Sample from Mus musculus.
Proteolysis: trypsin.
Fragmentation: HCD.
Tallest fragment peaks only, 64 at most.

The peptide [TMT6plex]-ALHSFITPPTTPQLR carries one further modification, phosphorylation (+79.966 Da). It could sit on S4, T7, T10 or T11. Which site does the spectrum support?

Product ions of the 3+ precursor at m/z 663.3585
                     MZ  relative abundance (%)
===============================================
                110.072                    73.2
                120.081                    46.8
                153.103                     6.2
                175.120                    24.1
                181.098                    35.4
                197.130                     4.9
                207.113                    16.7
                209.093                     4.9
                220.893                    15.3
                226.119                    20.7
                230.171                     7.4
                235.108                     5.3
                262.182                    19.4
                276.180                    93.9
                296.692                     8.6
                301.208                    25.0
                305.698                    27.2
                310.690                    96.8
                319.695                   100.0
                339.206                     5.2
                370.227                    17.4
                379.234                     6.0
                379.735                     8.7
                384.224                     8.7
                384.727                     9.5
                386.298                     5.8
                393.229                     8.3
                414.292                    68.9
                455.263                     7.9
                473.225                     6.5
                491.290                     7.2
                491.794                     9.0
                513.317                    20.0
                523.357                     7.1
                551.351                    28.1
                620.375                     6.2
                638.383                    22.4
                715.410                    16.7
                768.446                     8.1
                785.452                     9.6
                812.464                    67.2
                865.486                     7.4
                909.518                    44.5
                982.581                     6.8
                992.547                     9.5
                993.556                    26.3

Checked against b4++ at 319.695, b4 at 638.383 and b5 at 785.452: T7 fits, no fit for S4. For y6 at 715.410, y7 at 812.464 and y8 at 909.518, T7 gives a match and placement on T10 gives none. y6 at 715.410, y7 at 812.464 and y8 at 909.518 will fit T7 but will not fit T11. The site is T7, that is, [TMT6plex]-ALHSFIT[Phospho]PPTTPQLR.

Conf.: 0.99
Assignments: immonium H = 110.072 | immonium F = 120.081 | y1 = 175.120 | SF-CO internal = 207.113 | PQ internal = 226.119 | intact tag = 230.171 | SF internal = 235.108 | b3++ = 276.180 | b1 = 301.208 | b4-H2O++ = 310.690 | b4++ = 319.695 | PQL internal = 339.206 | b5-H2O++ = 384.224 | a2 = 386.298 | b5++ = 393.229 | b2 = 414.292 | y8++ = 455.263 | b7-H3PO4++ = 491.290 | y4 = 513.317 | a3 = 523.357 | b3 = 551.351 | b4-H2O = 620.375 | b4 = 638.383 | y6 = 715.410 | b5 = 785.452 | y7 = 812.464 | y8 = 909.518 | y9-H3PO4 = 992.547